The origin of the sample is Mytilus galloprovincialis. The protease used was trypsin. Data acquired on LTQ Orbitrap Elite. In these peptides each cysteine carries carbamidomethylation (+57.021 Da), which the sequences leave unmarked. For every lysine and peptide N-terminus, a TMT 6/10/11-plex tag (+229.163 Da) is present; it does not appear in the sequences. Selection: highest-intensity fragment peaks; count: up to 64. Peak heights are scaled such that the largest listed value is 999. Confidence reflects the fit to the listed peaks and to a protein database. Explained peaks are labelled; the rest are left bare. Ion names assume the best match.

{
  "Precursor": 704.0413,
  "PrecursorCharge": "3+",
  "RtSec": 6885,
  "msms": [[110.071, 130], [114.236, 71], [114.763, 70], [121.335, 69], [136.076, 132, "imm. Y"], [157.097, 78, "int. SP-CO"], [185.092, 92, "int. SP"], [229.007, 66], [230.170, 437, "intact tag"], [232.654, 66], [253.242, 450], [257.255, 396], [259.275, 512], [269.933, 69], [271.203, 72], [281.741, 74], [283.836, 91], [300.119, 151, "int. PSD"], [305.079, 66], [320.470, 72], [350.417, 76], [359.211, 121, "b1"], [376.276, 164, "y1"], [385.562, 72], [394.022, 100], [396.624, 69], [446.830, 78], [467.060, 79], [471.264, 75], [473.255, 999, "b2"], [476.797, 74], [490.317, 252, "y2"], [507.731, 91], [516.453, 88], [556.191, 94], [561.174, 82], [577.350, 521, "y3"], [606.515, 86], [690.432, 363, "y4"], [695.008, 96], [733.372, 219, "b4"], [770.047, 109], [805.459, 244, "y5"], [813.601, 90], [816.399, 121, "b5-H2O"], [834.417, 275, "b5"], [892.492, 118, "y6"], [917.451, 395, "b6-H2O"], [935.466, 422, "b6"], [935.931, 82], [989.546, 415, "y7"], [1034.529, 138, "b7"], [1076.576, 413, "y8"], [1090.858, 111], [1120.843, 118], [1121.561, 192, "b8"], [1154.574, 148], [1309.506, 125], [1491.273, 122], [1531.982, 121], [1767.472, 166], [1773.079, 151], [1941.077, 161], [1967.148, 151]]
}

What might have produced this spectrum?
ENPYTTVSPSDISNK
Confidence: 99%

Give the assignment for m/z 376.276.
At m/z 376.276 the ion is y1, which denotes the last residue (K), charge 1+.

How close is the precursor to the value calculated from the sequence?
Computed m/z 704.0405, giving +1.2 ppm error.

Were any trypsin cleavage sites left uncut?
Zero missed sites.

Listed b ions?
b1, b2, b4, b5, b6, b7 and b8.